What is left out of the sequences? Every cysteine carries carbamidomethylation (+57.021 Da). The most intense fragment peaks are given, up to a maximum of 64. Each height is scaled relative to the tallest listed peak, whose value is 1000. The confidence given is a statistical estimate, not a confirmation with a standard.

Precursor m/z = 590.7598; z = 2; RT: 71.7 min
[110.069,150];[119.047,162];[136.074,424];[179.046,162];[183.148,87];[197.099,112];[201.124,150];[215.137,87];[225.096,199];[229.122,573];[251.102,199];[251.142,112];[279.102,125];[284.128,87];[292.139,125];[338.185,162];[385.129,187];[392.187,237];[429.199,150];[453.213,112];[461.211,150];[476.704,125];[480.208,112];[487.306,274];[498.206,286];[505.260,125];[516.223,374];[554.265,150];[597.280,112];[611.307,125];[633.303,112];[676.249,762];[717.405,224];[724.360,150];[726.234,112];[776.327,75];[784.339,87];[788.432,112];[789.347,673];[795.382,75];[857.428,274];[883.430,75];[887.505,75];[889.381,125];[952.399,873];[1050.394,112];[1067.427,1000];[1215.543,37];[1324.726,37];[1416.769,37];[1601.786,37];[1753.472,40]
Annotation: 179.046 y1 +C, 429.199 y3 +HL, 516.223 y4 +S, 676.249 y5 +C, 789.347 y6 +L, 952.399 y7 +Y, 476.704 y7 2+, 1067.427 y8 +D, 229.122 b2 +ID, 392.187 b3 +Y, 505.260 b4 +L, 889.381 b7 +CSH, 498.206 y4-H2O, 201.124 a2, 225.096 internal SH, 385.129 internal CSH, 110.069 immonium H, 136.074 immonium Y
Top candidate: IDYLCSHLC
ID confidence: near certain
Chemical formula: C50H77N13O16S2
Matched intensity: 62%
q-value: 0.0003
Neutral mass: 1179.505 Da
Order not fixed by the main ion series: none

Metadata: The sample originates from Arabidopsis thaliana. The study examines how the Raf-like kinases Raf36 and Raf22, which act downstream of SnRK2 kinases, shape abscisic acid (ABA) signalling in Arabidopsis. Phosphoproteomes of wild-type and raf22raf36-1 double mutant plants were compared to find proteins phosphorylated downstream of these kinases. Digested with trypsin. Data acquired on TripleTOF 5600.